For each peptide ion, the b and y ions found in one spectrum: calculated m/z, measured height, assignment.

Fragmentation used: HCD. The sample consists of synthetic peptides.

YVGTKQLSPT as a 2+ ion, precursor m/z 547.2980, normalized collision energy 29
<pre>
1) 217.12  1.000 (y2)
2) 263.14  0.220 (b2)
3) 304.15  0.090 (y3)
4) 320.16  0.020 (b3)
5) 421.21  0.010 (b4)
6) 673.39  0.020 (y6)
7) 677.36  0.020 (b6)
8) 790.45  0.040 (b7)
9) 831.46  0.220 (y8)
10) 877.48  0.150 (b8)
11) 930.53  0.020 (y9)
</pre>

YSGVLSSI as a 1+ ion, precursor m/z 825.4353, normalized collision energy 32
<pre>
1) 132.10  0.050 (y1)
2) 219.13  0.500 (y2)
3) 251.10  0.370 (b2)
4) 306.17  0.220 (y3)
5) 308.12  0.880 (b3)
6) 407.19  1.000 (b4)
7) 419.25  0.200 (y4)
8) 520.28  0.300 (b5)
9) 607.31  0.120 (b6)
10) 694.34  0.080 (b7)
</pre>

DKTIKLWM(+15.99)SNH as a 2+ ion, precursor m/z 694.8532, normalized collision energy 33
<pre>
1) 156.08  1.000 (y1)
2) 244.13  0.270 (b2)
3) 270.12  0.100 (y2)
4) 345.18  0.240 (b3)
5) 357.15  0.140 (y3)
6) 458.26  0.130 (b4)
7) 466.23  0.050 (y7 2+)
8) 504.19  0.100 (y4)
9) 522.77  0.020 (y8 2+)
10) 573.29  0.090 (y9 2+)
11) 586.36  0.060 (b5)
12) 617.32  0.010 (b10 2+)
13) 637.34  0.110 (y10 2+)
14) 690.27  0.150 (y5)
15) 699.44  0.080 (b6)
16) 803.35  0.140 (y6)
17) 885.52  0.020 (b7)
18) 931.45  0.140 (y7)
19) 1032.55  0.010 (b8)
20) 1044.53  0.050 (y8)
21) 1145.58  0.050 (y9)
22) 1233.63  0.030 (b10)
</pre>